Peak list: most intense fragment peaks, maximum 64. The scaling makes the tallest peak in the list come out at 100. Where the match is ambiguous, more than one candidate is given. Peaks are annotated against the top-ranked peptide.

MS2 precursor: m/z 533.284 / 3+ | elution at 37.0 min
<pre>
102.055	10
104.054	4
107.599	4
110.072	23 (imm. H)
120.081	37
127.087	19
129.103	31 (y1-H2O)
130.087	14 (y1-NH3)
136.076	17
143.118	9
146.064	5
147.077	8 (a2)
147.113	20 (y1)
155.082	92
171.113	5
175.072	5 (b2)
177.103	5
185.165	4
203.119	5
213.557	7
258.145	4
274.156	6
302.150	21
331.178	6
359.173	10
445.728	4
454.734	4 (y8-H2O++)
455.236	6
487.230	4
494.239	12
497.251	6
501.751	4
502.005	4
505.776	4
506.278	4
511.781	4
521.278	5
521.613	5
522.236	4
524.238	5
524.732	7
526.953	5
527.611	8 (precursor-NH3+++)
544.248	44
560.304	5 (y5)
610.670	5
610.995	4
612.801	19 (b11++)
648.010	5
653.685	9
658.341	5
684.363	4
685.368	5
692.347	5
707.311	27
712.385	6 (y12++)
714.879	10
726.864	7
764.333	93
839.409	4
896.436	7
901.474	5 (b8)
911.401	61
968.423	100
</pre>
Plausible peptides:
- SSDLRLQTHADLNK	90%
Modifications: none | Elemental formula: C66H112N22O24 | Monoisotopic mass: 1596.8220 Da | Share of listed intensity explained: 17% | Bond coverage: 5 of 13 | Protein: Spectrin beta chain, erythrocytic (Sptb, P15508) | Position in protein: 1372-1385 | Order not fixed by the main ion series: D3-T8, A10-D11, L12-N13

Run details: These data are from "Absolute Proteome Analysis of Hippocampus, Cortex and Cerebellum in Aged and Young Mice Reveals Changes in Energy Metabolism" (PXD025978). The biological source of the sample is Mus musculus. The sample: strain: C57BL/10J; extract: SDS lysate, MED FASP LysC and trypsin digest. Proteins were proteolysed with trypsin. MS instrument: Q Exactive HF | fragmentation: HCD.